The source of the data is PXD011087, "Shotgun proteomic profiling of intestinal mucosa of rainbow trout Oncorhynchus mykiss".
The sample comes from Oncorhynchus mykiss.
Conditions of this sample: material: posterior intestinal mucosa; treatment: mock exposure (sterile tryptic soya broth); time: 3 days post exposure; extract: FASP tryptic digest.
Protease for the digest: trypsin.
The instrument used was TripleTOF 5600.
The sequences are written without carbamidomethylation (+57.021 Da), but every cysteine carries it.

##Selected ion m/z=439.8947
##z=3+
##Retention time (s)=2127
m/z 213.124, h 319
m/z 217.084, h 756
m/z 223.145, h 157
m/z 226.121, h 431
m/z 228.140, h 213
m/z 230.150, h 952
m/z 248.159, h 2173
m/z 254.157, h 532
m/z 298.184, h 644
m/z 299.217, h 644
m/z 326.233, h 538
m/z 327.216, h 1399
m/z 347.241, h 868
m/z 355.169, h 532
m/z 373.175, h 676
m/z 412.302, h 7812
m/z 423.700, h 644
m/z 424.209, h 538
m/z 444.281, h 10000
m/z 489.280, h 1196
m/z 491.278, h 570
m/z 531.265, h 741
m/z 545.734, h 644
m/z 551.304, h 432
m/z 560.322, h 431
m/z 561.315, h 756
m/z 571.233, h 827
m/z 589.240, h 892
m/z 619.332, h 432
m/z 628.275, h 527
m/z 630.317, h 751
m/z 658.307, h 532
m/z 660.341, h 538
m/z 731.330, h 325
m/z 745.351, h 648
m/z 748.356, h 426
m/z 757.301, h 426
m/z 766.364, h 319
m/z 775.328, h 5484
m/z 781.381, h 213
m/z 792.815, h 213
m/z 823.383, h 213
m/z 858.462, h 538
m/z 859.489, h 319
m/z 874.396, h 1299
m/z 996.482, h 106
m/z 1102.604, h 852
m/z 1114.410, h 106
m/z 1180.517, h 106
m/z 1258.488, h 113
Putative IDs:
1) SEDKEWVPVTK (prob. 99%)
Monoisotopic mass: 1316.6612 Da | Precursor mass error: +0.8 ppm | Share of listed intensity explained: 48% | Bond coverage: 6 of 10 | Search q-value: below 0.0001 | Source protein: Small ribosomal subunit protein uS5 (LOC110486878, A0A060Y577) | Neutral mass: 1316.662 Da
Fragment assignments:
  248.159 y2
  444.281 y4
  858.462 y7
  551.304 y9++
  217.084 b2
  589.240 b5
  775.328 b6
  874.396 b7
  230.150 y2-H2O
  571.233 b5-H2O
  757.301 b6-H2O
  373.175 internal-EDK